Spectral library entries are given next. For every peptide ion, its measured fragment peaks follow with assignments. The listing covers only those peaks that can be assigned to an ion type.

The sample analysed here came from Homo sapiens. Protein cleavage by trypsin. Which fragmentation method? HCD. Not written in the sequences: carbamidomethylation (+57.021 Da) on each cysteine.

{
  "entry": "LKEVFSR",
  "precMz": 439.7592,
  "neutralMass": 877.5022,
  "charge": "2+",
  "moz": [120.08, 158.09, 175.12, 201.12, 211.11, 229.12, 242.19, 262.15, 371.23, 374.70, 383.22, 392.20, 409.22, 508.29, 619.31, 637.33, 765.42],
  "abundance": [13, 1, 10, 12, 2, 2, 9, 3, 6, 9, 27, 2, 10, 30, 8, 100, 9],
  "annotation": ["immonium F", "y1-NH3+", "y1+", "int. EV-CO", "int. EV-H2O", "int. EV", "b2+", "y2+", "b3+", "y6-NH3++", "y6++", "y3-NH3+", "y3+", "y4+", "y5-H2O+", "y5+", "y6+"]
}
ID confidence: 99%